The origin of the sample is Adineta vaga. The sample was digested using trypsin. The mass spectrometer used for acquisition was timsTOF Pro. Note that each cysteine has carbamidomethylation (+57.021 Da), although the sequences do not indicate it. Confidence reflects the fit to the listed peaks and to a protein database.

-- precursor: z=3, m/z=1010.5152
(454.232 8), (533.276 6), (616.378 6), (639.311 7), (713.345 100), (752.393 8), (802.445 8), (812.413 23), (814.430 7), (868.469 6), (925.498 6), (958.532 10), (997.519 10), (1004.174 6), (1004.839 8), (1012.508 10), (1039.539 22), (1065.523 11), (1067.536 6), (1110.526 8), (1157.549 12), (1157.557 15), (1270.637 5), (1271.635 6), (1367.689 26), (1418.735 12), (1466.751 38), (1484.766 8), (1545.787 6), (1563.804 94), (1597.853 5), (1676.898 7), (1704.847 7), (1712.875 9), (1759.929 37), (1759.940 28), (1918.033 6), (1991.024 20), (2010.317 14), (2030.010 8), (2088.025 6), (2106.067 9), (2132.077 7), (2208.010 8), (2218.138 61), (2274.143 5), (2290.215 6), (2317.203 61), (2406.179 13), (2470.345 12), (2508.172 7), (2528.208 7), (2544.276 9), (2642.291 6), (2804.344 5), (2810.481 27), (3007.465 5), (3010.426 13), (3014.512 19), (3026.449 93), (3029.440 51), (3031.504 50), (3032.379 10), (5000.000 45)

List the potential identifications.
  LLPHMYIECIPVPIDQANLVPMYFR - secure

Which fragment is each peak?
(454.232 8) PIDQ internal, (533.276 6) ?, (616.378 6) ?, (639.311 7) PIDQAN internal, (713.345 100) y5, (752.393 8) ?, (802.445 8) ?, (812.413 23) y6, (814.430 7) ?, (868.469 6) b7, (925.498 6) y7, (958.532 10) ?, (997.519 10) b8, (1004.174 6) ?, (1004.839 8) precursor-NH3³⁺, (1012.508 10) ?, (1039.539 22) y8, (1065.523 11) ?, (1067.536 6) ?, (1110.526 8) ?, (1157.549 12) b9, (1157.557 15) ?, (1270.637 5) b10, (1271.635 6) b10+i, (1367.689 26) b11, (1418.735 12) ?, (1466.751 38) b12, (1484.766 8) ?, (1545.787 6) b13-H2O, (1563.804 94) b13, (1597.853 5) ?, (1676.898 7) b14, (1704.847 7) ?, (1712.875 9) ?, (1759.929 37) y15, (1759.940 28) ?, (1918.033 6) ?, (1991.024 20) b17, (2010.317 14) ?, (2030.010 8) ?, (2088.025 6) b18-NH3, (2106.067 9) ?, (2132.077 7) ?, (2208.010 8) ?, (2218.138 61) b19, (2274.143 5) ?, (2290.215 6) ?, (2317.203 61) b20, (2406.179 13) ?, (2470.345 12) ?, (2508.172 7) ?, (2528.208 7) ?, (2544.276 9) ?, (2642.291 6) ?, (2804.344 5) ?, (2810.481 27) ?, (3007.465 5) ?, (3010.426 13) ?, (3014.512 19) ?, (3026.449 93) ?, (3029.440 51) ?, (3031.504 50) ?, (3032.379 10) ?, (5000.000 45) ?